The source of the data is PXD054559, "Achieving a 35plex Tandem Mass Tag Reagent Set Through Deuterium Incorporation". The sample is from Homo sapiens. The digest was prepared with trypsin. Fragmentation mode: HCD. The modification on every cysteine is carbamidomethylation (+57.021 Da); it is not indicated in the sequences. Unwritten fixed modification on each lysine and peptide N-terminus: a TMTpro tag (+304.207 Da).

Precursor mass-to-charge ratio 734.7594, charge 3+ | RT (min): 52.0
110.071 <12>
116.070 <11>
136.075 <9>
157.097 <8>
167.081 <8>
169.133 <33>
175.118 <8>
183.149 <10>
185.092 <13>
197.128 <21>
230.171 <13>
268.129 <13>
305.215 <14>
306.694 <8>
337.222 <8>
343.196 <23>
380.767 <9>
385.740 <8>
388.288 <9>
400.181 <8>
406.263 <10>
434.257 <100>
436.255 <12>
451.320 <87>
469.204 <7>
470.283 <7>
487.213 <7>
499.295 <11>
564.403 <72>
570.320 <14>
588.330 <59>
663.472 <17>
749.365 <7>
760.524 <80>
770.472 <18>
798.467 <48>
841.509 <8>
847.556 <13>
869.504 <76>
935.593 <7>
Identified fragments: 451.320 (y1+) | 564.403 (y2+) | 663.472 (y3+) | 760.524 (y4+) | 380.767 (y4++) | 847.556 (y5+) | 434.257 (b1+) | 588.330 (b3+) | 798.467 (b5+) | 869.504 (b6+) | 570.320 (b3-H2O+) | 406.263 (a1+) | 770.472 (a5+) | 841.509 (a6+) | 157.097 (PS-CO internal) | 167.081 (PS-H2O internal) | 169.133 (PV-CO internal) | 185.092 (PS internal) | 197.128 (PV internal) | 400.181 (PSTN internal) | 436.255 (PGPIA internal) | 487.213 (PSTNS internal) | 305.215 (tag ion)
Peptide candidates:
  EPGPIAPSTNSSPVLK: 99%
Molecular formula: C86[13C]14H166N20[15N]4O30; Precursor error: +0.5 ppm; Cleavages seen: 9 of 15; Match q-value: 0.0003; Species: Homo sapiens; Measured neutral mass: 2201.256 Da; Stretches of unproven order: P2-G3, P4-I5, P7-S11